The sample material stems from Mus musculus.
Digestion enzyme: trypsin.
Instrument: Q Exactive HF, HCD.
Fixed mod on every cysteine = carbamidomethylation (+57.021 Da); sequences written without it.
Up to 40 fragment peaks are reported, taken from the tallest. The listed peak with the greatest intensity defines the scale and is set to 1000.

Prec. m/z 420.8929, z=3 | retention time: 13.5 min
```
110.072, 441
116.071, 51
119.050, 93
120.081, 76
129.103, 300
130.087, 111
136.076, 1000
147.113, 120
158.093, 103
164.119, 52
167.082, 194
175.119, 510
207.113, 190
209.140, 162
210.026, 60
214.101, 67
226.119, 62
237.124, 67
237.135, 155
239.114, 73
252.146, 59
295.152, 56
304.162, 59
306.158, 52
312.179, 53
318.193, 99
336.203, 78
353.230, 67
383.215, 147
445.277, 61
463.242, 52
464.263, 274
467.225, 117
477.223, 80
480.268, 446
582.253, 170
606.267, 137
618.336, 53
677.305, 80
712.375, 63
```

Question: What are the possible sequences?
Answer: HVVQPGYPAHR (99%)

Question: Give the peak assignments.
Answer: 175.119: y1 | 312.179: y2 | 383.215: y3 | 480.268: y4 | 237.135: b2 | 336.203: b3 | 464.263: b4 | 618.336: b6 | 158.093: y1-17 | 295.152: y2-17 | 318.193: b3-18 | 209.140: a2 | 226.119: internal QP | 306.158: internal PAH | 110.072: imm(H) | 136.076: imm(Y)

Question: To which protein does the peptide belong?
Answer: Dephospho-CoA kinase domain-containing protein (Dcakd, Q8BHC4), residues 37 to 47.

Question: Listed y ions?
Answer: y1, y2, y3 and y4.

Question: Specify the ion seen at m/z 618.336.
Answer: m/z 618.336 = b6; the first 6 residues (HVVQPG), charge 1+.